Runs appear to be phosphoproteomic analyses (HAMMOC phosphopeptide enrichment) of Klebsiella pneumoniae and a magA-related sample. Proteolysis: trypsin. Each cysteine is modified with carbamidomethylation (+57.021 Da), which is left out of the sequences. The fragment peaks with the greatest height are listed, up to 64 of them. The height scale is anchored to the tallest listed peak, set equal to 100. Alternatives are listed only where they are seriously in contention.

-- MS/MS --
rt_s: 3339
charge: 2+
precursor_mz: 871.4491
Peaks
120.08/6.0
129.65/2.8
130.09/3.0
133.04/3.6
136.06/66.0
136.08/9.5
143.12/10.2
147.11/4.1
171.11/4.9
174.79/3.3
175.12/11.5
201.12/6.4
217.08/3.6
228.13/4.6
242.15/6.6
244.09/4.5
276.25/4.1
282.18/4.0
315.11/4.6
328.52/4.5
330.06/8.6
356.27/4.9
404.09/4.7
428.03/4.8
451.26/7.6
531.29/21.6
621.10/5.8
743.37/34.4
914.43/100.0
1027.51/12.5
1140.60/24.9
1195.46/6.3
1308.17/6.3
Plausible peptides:
#1 GIATCVLLGNPDEINR, probability 99%
Modifications: only the fixed ones
Calculated mass: 1740.8829 Da
Precursor error: +0.4 ppm
Explained intensity: 57%
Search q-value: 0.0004
Fragment matches:
mz,ion
133.04,imm. C(cam)
143.12,a2
171.11,b2
175.12,y1
228.13,internal-IN
242.15,b3
531.29,y4
743.37,y6
914.43,y8
1027.51,y9
1140.60,y10